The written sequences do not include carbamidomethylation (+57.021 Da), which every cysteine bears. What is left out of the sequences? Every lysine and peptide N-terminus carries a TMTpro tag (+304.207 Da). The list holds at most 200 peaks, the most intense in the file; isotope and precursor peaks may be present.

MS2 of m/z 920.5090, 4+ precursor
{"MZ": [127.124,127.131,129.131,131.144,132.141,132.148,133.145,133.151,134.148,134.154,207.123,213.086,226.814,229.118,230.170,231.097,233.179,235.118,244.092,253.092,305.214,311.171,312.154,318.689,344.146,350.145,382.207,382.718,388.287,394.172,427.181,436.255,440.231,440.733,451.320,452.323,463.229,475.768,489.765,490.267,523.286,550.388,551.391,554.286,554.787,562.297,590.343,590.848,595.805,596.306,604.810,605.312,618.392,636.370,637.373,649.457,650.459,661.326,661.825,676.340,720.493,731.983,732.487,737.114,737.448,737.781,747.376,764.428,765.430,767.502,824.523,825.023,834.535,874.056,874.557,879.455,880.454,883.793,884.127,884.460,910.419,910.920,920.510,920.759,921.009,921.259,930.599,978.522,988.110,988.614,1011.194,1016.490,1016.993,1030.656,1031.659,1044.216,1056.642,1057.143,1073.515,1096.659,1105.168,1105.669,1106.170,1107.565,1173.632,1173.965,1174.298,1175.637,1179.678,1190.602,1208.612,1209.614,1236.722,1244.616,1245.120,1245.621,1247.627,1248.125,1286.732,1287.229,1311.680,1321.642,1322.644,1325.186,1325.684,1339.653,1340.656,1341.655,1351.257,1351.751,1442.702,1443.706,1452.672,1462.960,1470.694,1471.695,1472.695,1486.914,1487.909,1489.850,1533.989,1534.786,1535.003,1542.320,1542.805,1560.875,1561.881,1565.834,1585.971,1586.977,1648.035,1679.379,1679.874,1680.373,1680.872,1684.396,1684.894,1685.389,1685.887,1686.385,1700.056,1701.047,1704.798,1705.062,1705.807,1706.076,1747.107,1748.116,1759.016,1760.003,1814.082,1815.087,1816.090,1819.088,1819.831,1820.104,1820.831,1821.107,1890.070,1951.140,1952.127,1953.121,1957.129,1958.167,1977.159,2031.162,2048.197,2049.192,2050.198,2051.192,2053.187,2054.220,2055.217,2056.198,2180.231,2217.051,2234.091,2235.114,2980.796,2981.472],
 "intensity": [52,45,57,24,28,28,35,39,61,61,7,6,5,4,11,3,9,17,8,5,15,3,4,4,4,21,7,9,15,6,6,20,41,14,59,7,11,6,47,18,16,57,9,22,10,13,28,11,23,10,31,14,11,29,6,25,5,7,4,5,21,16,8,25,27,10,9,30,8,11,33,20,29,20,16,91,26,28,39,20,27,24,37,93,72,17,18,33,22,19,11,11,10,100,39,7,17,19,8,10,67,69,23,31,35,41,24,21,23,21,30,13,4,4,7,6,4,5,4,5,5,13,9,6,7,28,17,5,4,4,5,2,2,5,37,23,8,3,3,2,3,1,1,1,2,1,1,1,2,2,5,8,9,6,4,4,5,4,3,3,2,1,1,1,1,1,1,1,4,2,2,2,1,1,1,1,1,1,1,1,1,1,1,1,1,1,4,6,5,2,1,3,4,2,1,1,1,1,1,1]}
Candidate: MSLQDVETMMPHDLVNAKPVNAVVK
Confidence: very strong
Next best: nothing close
Modified residues: only the fixed ones; Monoisotopic mass: 3678.0129 Da; Share of listed intensity explained: 77%; Measured neutral mass: 3678.007 Da; Order not shown by the fragments: P19-V20
Assignments: tag reporter at 127.124; tag reporter at 127.131; tag reporter at 129.131; tag reporter at 131.144; tag reporter at 132.141; tag reporter at 132.148; tag reporter at 133.145; tag reporter at 133.151; tag reporter at 134.148; tag reporter at 134.154; int PH-CO at 207.123; int ET-H2O at 213.086; int VE at 229.118; int ET at 231.097; int PH at 235.118; int QD at 244.092; int HD at 253.092; whole tag at 305.214; int PVN at 311.171; int DVE at 344.146; int PHD at 350.145; int PVNA at 382.207; b1 at 436.255; y1 at 451.320; y1 M+1 at 452.323; int PHDL at 463.229; b2 at 523.286; y2 at 550.388; y2 M+1 at 551.391; int PHDLV at 562.297; int NAK at 618.392; b3 at 636.370; b3 M+1 at 637.373; y3 at 649.457; y3 M+1 at 650.459; int PHDLVN at 676.340; y4 at 720.493; y8^2 at 731.983; y8^2 M+1 at 732.487; y15^3 at 737.114; y15^3 M+1 at 737.448; y15^3 M+2 at 737.781; b4 at 764.428; b4 M+1 at 765.430; y9^2 at 767.502; y10^2 at 824.523; y10^2 M+1 at 825.023; y5 at 834.535; y11^2 at 874.056; y11^2 M+1 at 874.557; b5 at 879.455; b5 M+1 at 880.454; b18^3 at 883.793; b18^3 M+1 at 884.127; b18^3 M+2 at 884.460; b13^2 at 910.419; b13^2 M+1 at 910.920; prec^4 at 920.510; prec^4 M+1 at 920.759; prec^4 M+2 at 921.009; prec^4 M+3 at 921.259; y12^2 at 930.599; b6 at 978.522; y13^2 at 988.110; y13^2 M+1 at 988.614; b15^2 at 1016.490; b15^2 M+1 at 1016.993; y7 at 1030.656; y7 M+1 at 1031.659; y14^2 at 1056.642; y14^2 M+1 at 1057.143; b16^2 at 1073.515; y15-NH3^2 at 1096.659; y15^2 at 1105.168; y15^2 M+1 at 1105.669; y15^2 M+2 at 1106.170; b7 at 1107.565; b8-H2O at 1190.602; b8 at 1208.612; b8 M+1 at 1209.614; y18^2 at 1286.732; y18^2 M+1 at 1287.229; b9-H2O at 1321.642; b9-H2O M+1 at 1322.644; b18^2 at 1325.186; b18^2 M+1 at 1325.684; b9 at 1339.653; b9 M+1 at 1340.656; b9 M+2 at 1341.655; y19^2 at 1351.257; y19^2 M+1 at 1351.751; a10 at 1442.702; a10 M+1 at 1443.706; b10-H2O at 1452.672; y8 at 1462.960; b10 at 1470.694; b10 M+1 at 1471.695; b10 M+2 at 1472.695; y9 at 1533.989; y9 M+1 at 1535.003; y10 at 1648.035; b12 at 1704.798; b12 M+1 at 1705.807; y11 at 1747.107; y11 M+1 at 1748.116; b13 at 1819.831; b13 M+1 at 1820.831; b17 at 2217.051

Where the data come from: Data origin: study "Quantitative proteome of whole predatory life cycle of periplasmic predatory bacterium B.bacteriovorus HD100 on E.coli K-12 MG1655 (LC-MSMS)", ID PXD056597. Sample species: Bdellovibrio bacteriovorus HD100. The sample: strain: HD100 and K-12 MG1655; material: cell pellet; genotype: wild type; medium: Ca/HEPES buffer. The digestion used trypsin. For these measurements the instrument was Orbitrap Fusion Lumos.